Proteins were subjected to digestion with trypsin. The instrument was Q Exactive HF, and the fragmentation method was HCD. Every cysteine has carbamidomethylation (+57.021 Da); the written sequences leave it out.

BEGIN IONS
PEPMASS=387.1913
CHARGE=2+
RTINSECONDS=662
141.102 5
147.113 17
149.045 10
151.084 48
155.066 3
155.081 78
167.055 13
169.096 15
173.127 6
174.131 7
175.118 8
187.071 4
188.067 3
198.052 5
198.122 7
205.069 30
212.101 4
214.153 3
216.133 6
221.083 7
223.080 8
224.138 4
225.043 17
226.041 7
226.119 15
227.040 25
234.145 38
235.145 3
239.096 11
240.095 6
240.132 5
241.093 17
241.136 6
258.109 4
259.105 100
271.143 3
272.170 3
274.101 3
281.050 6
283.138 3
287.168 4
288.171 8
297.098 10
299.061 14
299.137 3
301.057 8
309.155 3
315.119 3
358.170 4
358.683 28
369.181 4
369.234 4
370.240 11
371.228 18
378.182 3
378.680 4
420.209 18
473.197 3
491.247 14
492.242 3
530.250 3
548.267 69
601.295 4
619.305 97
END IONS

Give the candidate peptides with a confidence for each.
GPAGAGESK
Estimated confidence: 99%

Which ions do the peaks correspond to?
y(1) (147.113) | y(2) (234.145) | y(4) (420.209) | y(5) (491.247) | y(6) (548.267) | y(7) (619.305) | y(8)(2+) (358.683) | b(2) (155.081) | b(3) (226.119) | b(4) (283.138) | y(2)-H2O (216.133) | y(7)-H2O (601.295) | a(3) (198.122) | precursor-NH3(2+) (378.680) | internal PA-CO (141.102) | internal PA (169.096) | internal GE (187.071) | internal AGE (258.109) | internal GES (274.101)

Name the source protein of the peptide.
Transthyretin (Ttr, P07309), residues 21 to 29.